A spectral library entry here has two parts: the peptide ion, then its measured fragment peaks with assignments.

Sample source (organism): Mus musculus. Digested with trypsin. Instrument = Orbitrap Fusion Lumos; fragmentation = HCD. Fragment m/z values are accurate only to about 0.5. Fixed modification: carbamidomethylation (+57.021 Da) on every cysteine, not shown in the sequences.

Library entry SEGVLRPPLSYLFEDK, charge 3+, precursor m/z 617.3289
817.62;999 <y14^2> | 662.04;393 | 217.10;388 <b2> | 818.52;358 | 189.09;315 <a2> | 739.56;314 <y12^2 or b7>
536.15;300 | 803.63;151 | 975.44;150 | 284.12;144 | 256.12;140 <b3-H2O> | 488.35;124
740.39;112 | 754.99;109 | 274.07;99 <b3> | 136.13;94 <imm(Y)> | 245.16;94 <y2-NH3> | 129.10;93 <y1-H2O>
789.17;93 <y13^2> | 563.29;92 | 976.44;88 | 348.21;86 | 187.15;83 <b4^2 or y3-H2O^2> | 663.14;82
262.16;79 <y2> | 171.04;73 | 199.17;73 <b2-H2O> | 611.54;73 <precursor-H2O^3> | 631.30;72 | 705.46;71
556.61;68 <y9^2> | 819.55;67 | 906.40;65 | 522.31;63 | 756.01;63 | 804.55;57
373.18;55 | 802.50;52 | 595.43;51 | 564.32;50 | 426.39;49 | 345.21;46 <a4>
413.26;44 | 1208.48;40 <y10> | 901.46;39 <y7> | 454.25;37 | 391.21;37 <y3> | 907.46;35
330.14;34 | 349.25;34 | 461.39;33 | 453.61;31 | 1096.73;27 | 902.58;27 <y7 isotope>
1322.57;26 | 1112.55;25 | 1015.47;23 | 1209.69;22 | 1018.44;18 | 1097.66;18
1372.77;17 | 1063.41;17 | 1216.73;16 | 1488.76;16
Confidence in the match: 99%

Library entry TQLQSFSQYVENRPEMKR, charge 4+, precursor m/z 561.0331
661.51;999 <y10^2> | 580.52;550 | 579.74;545 <y9^2> | 530.43;539 <y8^2> | 768.97;426 <y12^2> | 662.44;398
725.47;343 <y11^2> | 136.15;319 <imm(Y)> | 823.58;263 | 766.10;260 | 886.03;256 <y14^2> | 609.82;256
524.16;225 | 230.14;215 <b2> | 465.98;205 <y7^2> | 760.60;196 | 716.65;196 | 600.46;179
665.07;169 | 726.53;160 | 173.09;158 | 175.22;158 <y1> | 859.44;157 | 286.13;152 <y2-NH3>
120.20;152 <imm(F)> | 627.57;149 | 242.22;146 | 858.81;140 | 201.16;127 | 887.07;124
129.24;118 | 216.14;108 | 187.18;93 | 387.94;93 | 387.05;90 <y9^3> | 441.47;87 <y10^3>
477.91;84 | 396.48;83 | 264.23;80 | 471.34;80 <b4> | 923.18;78 | 877.50;75
343.24;74 <b3> | 339.25;73 | 444.16;69 | 485.31;68 | 344.31;66 | 914.54;65
920.53;48 <b8> | 941.62;35 | 902.42;34 <b8-H2O> | 903.41;31 | 1043.35;28 | 1148.56;22
1147.54;20 | 1083.53;15 <b9> | 1363.61;13 | 1175.52;12 | 1149.52;12 | 1084.56;11 <b9 isotope>
Confidence in the match: 99%

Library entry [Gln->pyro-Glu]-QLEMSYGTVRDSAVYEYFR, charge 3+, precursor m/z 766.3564
907.14;999 <y15^2 or b16^2> | 782.11;846 <y13^2> | 863.62;649 <y14^2> | 864.62;472 | 354.22;429 <b3> | 972.63;376 <y16^2>
908.04;370 | 1036.23;363 | 777.37;311 <y5> | 783.05;248 | 1037.12;216 | 485.28;197 <y3 or b4>
973.55;156 | 225.19;154 <b2> | 876.44;151 <y6> | 197.17;148 <a2> | 199.25;146 | 831.45;146
753.51;142 <y12^2> | 614.39;137 <y4> | 653.55;134 <y10^2> | 554.20;133 <b5-H2O> | 921.64;122 | 778.37;120 <y5 isotope>
572.26;118 <b5> | 703.09;117 <y11^2> | 832.52;107 | 136.12;104 <imm(Y)> | 828.49;99 | 920.83;97
409.19;94 | 227.22;92 | 1421.60;86 <b13> | 355.17;78 <b3 isotope> | 573.34;75 | 389.36;67 <y5^2>
1422.65;66 <b13 isotope> | 555.23;64 | 326.25;62 <a3> | 486.31;58 | 414.53;50 | 1149.54;49 <y9>
330.16;48 | 563.24;47 | 175.17;47 <y1> | 229.12;47 | 1125.62;46 | 415.19;45
1028.58;42 | 201.17;41 | 632.44;41 <b11^2> | 1173.70;39 | 457.26;38 <a4> | 1034.44;38 <y8>
261.11;38 | 185.27;38 | 159.19;37 | 529.28;37 | 615.31;37 <y4 isotope> | 690.76;37
1423.60;36 | 391.24;36 | 669.51;35 | 235.26;35
Confidence in the match: 99%

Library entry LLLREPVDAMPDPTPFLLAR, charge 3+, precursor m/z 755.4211
1138.60;999 <b10> | 1126.59;996 <y10> | 914.54;965 <y8> | 564.06;806 <y10^2> | 1139.58;673 <b10 isotope> | 1007.58;661 <b9>
1127.58;561 <y10 isotope> | 915.56;538 <y8 isotope> | 457.99;535 <y8^2> | 716.45;468 <y6> | 1008.58;447 <b9 isotope> | 213.05;425
504.43;314 <b9^2> | 358.82;310 <y6^2> | 936.53;306 <b8> | 1140.58;274 | 199.12;261 <a2> | 227.16;203 <b2>
468.89;199 <b8^2> | 717.47;199 <y6 isotope> | 1128.62;193 | 221.11;182 | 547.25;175 | 1009.60;171
1029.64;170 <y9> | 937.50;158 <b8 isotope> | 185.09;157 | 1020.57;136 | 916.61;131 | 193.19;129
1030.55;119 <y9 isotope> | 554.89;116 <y10-H2O^2> | 446.22;110 | 447.87;105 | 818.47;104 | 843.62;104
894.40;102 | 660.42;101 | 905.45;100 | 411.24;100 <b7^2> | 1350.65;97 <b12> | 175.14;95 <y1>
781.40;91 | 159.10;89 | 1351.76;87 <b12 isotope> | 629.48;86 <y11^2> | 852.55;86 | 334.14;81
761.33;80 | 171.15;79 | 331.30;77 | 201.12;76 | 490.24;74 | 891.30;72
531.86;70 | 817.51;64 <y7> | 515.37;57 <y9^2> | 397.37;56 | 1206.52;52 | 1307.73;51
605.33;49 | 630.55;48 | 619.46;47 <y5> | 289.18;47
Confidence in the match: 99%

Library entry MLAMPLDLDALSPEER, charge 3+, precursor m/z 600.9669
617.30;999 <y5> | 530.26;611 <y4> | 730.34;417 <y6> | 316.13;342 <b3> | 554.26;291 | 618.25;258 <y5 isotope>
217.18;231 <y3^2 or a2> | 326.20;220 | 916.40;218 <y8> | 265.68;217 <y4^2> | 801.40;216 <y7> | 770.33;211 <y14-NH3^2 or y14-H2O^2>
772.33;178 <b7> | 917.39;159 <y8 isotope> | 245.14;155 <b2> | 304.13;155 <y2> | 229.06;149 | 771.37;149
731.31;148 <y6 isotope> | 531.24;140 <y4 isotope> | 309.14;137 <y5^2> | 447.17;133 <b4> | 445.14;128 | 1071.49;127 <b10>
175.18;123 <y1> | 677.94;120 <y12^2> | 1000.48;115 <b9> | 655.28;96 | 201.13;96 | 300.12;94
773.35;83 <b7 isotope> | 344.14;82 | 1072.48;73 <b10 isotope> | 513.25;66 <y4-NH3> | 802.34;65 <y7 isotope> | 555.16;62
1001.57;61 <b9 isotope> | 413.30;60 | 499.98;59 | 157.16;57 <y1-H2O> | 446.05;57 | 120.21;56
544.31;56 <b5> | 439.25;54 | 159.14;53 | 1144.57;52 <y10> | 243.11;52 | 185.10;51
187.09;49 | 998.37;43 | 999.40;43 | 1069.39;43 | 1070.51;42 | 898.46;41 <y8-H2O>
940.54;40 | 810.46;36 | 825.36;36 | 827.37;31 | 942.56;30 | 1145.53;28 <y10 isotope>
1151.67;27 | 1152.75;21 | 1354.68;17 <y12> | 1257.65;15 <y11>
Confidence in the match: 99%